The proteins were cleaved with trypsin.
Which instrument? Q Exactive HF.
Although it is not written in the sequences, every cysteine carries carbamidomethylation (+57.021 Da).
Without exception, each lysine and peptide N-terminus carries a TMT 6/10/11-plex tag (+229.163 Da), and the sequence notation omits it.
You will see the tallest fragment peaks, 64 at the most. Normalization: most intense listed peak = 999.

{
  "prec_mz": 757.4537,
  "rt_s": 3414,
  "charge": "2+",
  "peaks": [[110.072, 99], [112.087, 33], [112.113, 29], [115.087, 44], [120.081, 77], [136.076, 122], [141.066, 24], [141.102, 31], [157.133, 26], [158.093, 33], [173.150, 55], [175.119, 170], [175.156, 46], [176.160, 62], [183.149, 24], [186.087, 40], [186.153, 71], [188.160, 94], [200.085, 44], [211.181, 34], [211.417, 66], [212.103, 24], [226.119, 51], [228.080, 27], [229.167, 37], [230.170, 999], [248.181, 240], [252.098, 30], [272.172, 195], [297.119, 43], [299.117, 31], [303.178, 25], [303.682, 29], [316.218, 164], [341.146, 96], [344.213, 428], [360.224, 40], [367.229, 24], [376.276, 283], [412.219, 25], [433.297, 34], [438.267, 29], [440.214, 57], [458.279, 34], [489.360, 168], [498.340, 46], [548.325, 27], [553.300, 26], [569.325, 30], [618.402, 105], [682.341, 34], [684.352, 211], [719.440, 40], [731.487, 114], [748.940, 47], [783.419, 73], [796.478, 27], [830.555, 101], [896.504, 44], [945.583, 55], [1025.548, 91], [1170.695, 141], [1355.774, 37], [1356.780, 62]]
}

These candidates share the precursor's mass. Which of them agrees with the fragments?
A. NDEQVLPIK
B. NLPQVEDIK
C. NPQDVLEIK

Result: C, NPQDVLEIK. b and y ions matched: 5 for A, 5 for B and 13 for C.

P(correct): 0.99
What each peak is:
intact tag 230.17
a1 316.22
PQD internal 341.15
b1 344.21
y1 376.28
PQDV internal 440.21
y2 489.36
PQDVL internal 553.30
b3 569.33
y3 618.40
PQDVLE internal 682.34
b4 684.35
y4 731.49
parent-NH3++ 748.94
b5 783.42
y5 830.56
b6 896.50
y6 945.58
b7 1025.55
y8 1170.70